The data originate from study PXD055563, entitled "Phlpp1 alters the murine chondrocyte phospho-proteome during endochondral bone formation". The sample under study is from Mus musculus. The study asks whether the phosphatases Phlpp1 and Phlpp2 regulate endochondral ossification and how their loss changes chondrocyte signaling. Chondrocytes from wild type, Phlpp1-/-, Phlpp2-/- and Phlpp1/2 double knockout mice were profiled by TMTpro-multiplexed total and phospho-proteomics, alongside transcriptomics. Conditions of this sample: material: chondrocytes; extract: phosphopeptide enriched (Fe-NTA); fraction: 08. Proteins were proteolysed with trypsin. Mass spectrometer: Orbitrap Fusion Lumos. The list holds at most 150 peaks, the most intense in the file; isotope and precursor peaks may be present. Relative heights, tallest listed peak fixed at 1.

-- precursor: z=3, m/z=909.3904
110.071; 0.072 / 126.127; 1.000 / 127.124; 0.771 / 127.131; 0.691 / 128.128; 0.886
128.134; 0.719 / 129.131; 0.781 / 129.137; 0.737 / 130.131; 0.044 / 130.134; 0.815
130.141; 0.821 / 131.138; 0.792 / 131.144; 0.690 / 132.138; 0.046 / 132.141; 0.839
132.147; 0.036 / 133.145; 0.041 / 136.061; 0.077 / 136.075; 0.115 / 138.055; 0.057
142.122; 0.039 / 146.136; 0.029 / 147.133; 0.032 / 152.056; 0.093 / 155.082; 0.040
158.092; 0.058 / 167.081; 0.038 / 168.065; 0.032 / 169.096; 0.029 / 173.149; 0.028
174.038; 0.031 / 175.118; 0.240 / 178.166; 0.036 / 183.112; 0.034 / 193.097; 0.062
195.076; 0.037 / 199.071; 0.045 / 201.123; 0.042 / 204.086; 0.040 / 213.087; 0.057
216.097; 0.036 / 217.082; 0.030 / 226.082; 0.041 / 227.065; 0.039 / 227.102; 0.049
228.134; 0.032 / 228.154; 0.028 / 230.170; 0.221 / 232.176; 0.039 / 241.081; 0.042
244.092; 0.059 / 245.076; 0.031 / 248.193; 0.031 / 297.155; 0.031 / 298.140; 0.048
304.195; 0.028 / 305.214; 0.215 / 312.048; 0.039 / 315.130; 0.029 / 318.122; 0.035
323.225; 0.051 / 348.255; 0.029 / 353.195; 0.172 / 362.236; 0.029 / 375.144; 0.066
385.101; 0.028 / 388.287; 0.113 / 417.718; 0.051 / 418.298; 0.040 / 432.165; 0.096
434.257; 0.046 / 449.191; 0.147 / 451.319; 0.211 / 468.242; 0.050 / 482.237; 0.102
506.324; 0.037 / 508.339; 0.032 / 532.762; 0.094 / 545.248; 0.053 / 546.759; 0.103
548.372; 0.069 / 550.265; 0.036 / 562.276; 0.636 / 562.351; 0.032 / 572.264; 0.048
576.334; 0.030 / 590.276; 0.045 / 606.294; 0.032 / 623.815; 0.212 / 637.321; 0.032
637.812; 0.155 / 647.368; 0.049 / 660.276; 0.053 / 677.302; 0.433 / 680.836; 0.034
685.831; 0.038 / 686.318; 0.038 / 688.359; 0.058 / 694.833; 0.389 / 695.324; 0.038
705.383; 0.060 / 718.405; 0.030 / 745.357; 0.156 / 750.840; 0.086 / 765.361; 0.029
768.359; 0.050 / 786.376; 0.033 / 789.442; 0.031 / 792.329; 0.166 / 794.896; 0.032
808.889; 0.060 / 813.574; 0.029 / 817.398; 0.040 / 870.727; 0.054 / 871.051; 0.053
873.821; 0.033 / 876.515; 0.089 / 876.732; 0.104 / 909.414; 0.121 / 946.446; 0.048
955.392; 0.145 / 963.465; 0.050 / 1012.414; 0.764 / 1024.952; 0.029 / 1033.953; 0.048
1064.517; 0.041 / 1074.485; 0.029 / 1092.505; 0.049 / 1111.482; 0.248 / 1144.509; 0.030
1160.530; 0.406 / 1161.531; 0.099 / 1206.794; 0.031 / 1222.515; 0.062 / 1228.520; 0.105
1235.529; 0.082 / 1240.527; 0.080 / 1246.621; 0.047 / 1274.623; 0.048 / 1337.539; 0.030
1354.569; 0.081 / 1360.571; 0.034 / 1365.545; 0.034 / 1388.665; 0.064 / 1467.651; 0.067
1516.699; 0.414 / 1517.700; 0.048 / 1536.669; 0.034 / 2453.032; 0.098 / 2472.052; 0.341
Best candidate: [+304.2071]-REDEEES[+79.9663]LNEVGYDDIGGC[+57.0215]R [0.99]
Mods: a TMTpro tag on the N-terminus, phosphorylation on S7 and carbamidomethylation on C19
Precursor mass error: -0.2 ppm
Cleavages seen: 15 of 19
Neutral mass: 2725.149 Da
Residues whose order the peaks leave open: R1-D3, G17-C19
Peak assignments: [(126.127, "reporter"), (128.128, "reporter"), (132.141, "reporter"), (130.141, "reporter"), (130.134, "reporter"), (131.138, "reporter"), (129.131, "reporter"), (127.124, "reporter"), (1012.414, "y9"), (129.137, "reporter"), (128.134, "reporter"), (127.131, "reporter"), (131.144, "reporter"), (562.276, "y5"), (677.302, "y6"), (694.833, "b9-H3PO4^2"), (1111.482, "y10"), (175.118, "y1"), (305.214, "cleaved tag"), (353.195, "b3^2"), (792.329, "y7"), (637.812, "b8-H3PO4^2"), (449.191, "y4"), (955.392, "y8"), (136.075, "Y immonium"), (876.732, "p-H3PO4^3"), (546.759, "b6^2"), (482.237, "b5^2"), (432.165, "y4-NH3"), (1354.569, "y12"), (1240.527, "y11"), (1467.651, "y13"), (375.144, "y3-NH3"), (1388.665, "b9-H3PO4"), (1222.515, "y11-H2O"), (808.889, "b11-H3PO4^2"), (705.383, "b3"), (244.092, "int(NE)"), (158.092, "y1-NH3"), (688.359, "b3-NH3"), (660.276, "y6-NH3"), (545.248, "y5-NH3"), (417.718, "b4^2"), (963.465, "b5"), (1092.505, "b6"), (1033.953, "b15-H3PO4^2"), (1274.623, "b8-H3PO4"), (946.446, "b5-NH3"), (132.138, "reporter"), (130.131, "reporter"), (1064.517, "a6"), (226.082, "int(NE-H2O)"), (133.145, "reporter"), (817.398, "b4-NH3"), (227.065, "int(ED-H2O)"), (216.097, "int(NE-CO)"), (132.147, "reporter"), (318.122, "y2-NH3"), (1536.669, "y14-H3PO4"), (228.134, "int(LN)"), (245.076, "int(ED)"), (1337.539, "y12-NH3"), (217.082, "int(ED-CO)")]